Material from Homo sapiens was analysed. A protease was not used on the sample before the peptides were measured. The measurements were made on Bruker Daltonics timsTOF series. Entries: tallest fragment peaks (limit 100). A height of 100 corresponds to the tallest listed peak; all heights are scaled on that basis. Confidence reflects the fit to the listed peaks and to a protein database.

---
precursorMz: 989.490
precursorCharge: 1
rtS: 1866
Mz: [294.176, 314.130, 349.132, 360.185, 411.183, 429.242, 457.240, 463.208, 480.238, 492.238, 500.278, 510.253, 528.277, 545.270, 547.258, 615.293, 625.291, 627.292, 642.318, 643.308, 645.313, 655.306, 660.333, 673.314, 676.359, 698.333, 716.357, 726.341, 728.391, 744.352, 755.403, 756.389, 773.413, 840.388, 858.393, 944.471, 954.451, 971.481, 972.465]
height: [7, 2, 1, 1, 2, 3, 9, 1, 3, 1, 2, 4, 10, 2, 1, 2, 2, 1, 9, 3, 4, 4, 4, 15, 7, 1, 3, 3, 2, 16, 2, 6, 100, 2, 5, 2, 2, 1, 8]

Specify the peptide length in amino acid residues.
It contains 9 residues.

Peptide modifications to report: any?
None to report.

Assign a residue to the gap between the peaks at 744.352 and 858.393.
A difference of 114.041 is observed; it matches asparagine (N), residue mass 114.043.

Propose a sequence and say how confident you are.
SEPPVYANL [99%]

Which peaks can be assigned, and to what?
- y7, 773.413
- b7, 744.352
- b6, 673.314
- internal-PPVYA, 528.277
- internal-PPVYAN, 642.318
- internal-PPVY, 457.240
- parent-NH3, 972.465
- y6, 676.359
- internal-PPV, 294.176
- y7-NH3, 756.389
- b8, 858.393
- b6-H2O, 655.306
- b5, 510.253
- a6, 645.313
- b7-H2O, 726.341
- a7, 716.357
- y4, 480.238
- b8-H2O, 840.388
- b4, 411.183
- internal-PVYAN, 545.270
- b3, 314.130
- internal-PVY, 360.185
- b5-H2O, 492.238
- parent-H2O, 971.481
- y4-NH3, 463.208

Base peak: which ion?
The peak at m/z 773.413 is the ion y7, which here means the last 7 residues (PPVYANL), charge 1+.